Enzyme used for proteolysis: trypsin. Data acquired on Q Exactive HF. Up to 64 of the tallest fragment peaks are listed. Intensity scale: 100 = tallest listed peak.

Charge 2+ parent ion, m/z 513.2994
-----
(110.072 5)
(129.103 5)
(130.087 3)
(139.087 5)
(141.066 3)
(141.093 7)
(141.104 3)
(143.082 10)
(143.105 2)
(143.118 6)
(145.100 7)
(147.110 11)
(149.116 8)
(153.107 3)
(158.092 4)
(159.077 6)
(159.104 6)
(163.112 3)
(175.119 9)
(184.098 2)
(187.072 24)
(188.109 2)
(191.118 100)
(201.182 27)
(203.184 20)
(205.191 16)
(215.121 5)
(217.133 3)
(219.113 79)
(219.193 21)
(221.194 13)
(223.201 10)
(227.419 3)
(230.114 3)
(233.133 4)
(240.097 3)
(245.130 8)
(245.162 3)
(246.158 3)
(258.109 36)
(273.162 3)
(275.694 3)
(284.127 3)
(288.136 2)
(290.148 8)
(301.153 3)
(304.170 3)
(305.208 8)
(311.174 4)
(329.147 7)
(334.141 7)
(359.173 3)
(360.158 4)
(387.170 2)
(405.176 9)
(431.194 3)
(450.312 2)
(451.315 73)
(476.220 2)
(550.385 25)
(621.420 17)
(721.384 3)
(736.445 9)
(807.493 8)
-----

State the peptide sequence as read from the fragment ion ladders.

Neutral mass 1024.584 Da (precursor m/z 513.2994, 2+).

Stepping through the y ions from the C-terminus, beginning from water plus a proton (19.018):
y1 451.315: +432.297 = K(+304.21)
y2 550.385: +99.070 = V
y3 621.420: +71.035 = A
y4 736.445: +115.025 = D
y5 807.493: +71.048 = A
What remains between the final y ion and the whole peptide (MH+)? 218.10 = possibly A + F (order not shown)

Here is the b series, read from the N-terminus and starting from a proton (1.007):
b2 219.113: +218.106 = possibly A + F (order not shown)
b3 290.148: +71.035 = A
b4 405.176: +115.028 = D
b5 476.220: +71.044 = A
Subtracting water and the last b ion from MH+: 531.36 = possibly K(+304.21) + V (order not shown)

Together the steps give [gap 218.106]ADAVK[iTRAQ8plex], with each open stretch written as its mass.

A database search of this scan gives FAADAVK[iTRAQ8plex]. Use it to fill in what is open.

FA accounts for the 218.106 gap (calc. 218.106).
Peptide mass: 1024.586 Da (calculated).

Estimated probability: 95%
What each peak is: 451.315 = y1, 550.385 = y2, 621.420 = y3, 736.445 = y4, 807.493 = y5, 219.113 = b2, 290.148 = b3, 405.176 = b4, 476.220 = b5, 387.170 = b4-H2O, 191.118 = a2, 143.082 = int(AA), 159.077 = int(AD-CO), 187.072 = int(AD), 258.109 = int(AAD), 329.147 = int(AADA)